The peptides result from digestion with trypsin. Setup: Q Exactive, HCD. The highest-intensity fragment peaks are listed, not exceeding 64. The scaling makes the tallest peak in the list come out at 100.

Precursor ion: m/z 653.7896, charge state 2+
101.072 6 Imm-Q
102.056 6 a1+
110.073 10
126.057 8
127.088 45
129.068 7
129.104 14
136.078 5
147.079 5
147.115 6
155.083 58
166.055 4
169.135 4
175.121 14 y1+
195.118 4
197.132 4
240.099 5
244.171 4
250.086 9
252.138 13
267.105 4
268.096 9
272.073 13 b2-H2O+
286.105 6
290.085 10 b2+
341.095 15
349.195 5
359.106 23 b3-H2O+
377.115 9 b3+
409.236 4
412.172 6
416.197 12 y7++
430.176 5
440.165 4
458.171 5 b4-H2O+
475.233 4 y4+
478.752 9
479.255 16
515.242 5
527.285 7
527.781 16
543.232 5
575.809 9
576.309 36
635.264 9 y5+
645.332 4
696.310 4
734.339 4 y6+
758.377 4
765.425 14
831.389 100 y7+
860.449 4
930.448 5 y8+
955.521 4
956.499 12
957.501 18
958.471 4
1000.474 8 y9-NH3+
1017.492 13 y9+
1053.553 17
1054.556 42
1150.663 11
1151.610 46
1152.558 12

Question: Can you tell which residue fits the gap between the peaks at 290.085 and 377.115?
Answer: Difference 87.030, in line with serine (S) (residue mass 87.032).

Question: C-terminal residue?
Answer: Arginine (R)

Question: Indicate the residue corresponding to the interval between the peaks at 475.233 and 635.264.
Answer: They sit 160.031 apart, and that matches cysteine (C) with carbamidomethylation (residue mass 160.031).

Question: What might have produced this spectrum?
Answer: EC[Carbamidomethyl]SVPVC[Carbamidomethyl]GQDR
Reliability: 99%
Could also be: none close